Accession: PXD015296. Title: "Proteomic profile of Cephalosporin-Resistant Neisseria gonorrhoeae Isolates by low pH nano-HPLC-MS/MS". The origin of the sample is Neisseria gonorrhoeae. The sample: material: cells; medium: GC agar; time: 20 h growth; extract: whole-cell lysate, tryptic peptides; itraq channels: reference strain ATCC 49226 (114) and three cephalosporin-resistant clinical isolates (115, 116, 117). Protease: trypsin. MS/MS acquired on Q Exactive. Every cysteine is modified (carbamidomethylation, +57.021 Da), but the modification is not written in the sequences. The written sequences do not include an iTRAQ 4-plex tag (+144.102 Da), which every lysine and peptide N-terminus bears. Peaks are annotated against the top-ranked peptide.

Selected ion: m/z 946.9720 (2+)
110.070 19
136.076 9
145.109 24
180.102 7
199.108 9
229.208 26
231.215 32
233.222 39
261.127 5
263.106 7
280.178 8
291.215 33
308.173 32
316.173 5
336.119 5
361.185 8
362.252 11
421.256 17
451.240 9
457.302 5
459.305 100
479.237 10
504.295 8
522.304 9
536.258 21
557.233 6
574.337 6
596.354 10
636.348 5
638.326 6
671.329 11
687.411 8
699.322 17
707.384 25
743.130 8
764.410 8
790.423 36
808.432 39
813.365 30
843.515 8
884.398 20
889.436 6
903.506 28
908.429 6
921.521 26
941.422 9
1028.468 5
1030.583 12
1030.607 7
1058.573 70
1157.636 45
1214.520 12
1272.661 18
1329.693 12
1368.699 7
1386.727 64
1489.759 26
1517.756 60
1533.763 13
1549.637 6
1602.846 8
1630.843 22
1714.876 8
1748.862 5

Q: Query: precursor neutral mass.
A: Take the m/z, subtract 1.00728, multiply what remains by 2, and you get 1891.929 Da.

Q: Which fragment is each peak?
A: immonium H at 110.070 | immonium Y at 136.076 | tag ion at 145.109 | y2-CH4SO at 199.108 | internal-LM(+15.99) at 261.127 | y2 at 263.106 | a1 at 280.178 | b1 at 308.173 | b2 at 421.256 | b3-H2O at 504.295 | b3 at 522.304 | b5 at 707.384 | b6-H2O at 790.423 | b6 at 808.432 | b15++ at 889.436 | b7-H2O at 903.506 | y9-CH4SO at 908.429 | b7 at 921.521 | a8 at 1030.583 | b8 at 1058.573 | b9 at 1157.636 | b10 at 1272.661 | b11 at 1329.693 | b12-H2O at 1368.699 | b12 at 1386.727 | a13 at 1489.759 | b13 at 1517.756 | a14 at 1602.846 | b14 at 1630.843

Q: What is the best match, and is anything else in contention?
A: YITGQTLHVN(+0.98)GGMLM(+15.99)P, probable

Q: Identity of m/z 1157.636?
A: The identity of the m/z 1157.636 peak is b9: the first 9 residues (YITGQTLHV), charge 1+.

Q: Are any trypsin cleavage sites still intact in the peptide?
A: It has none.

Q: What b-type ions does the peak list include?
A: b1, b2, b3, b5, b6, b7, b8, b9, b10, b11, b12, b13, b14 and b15.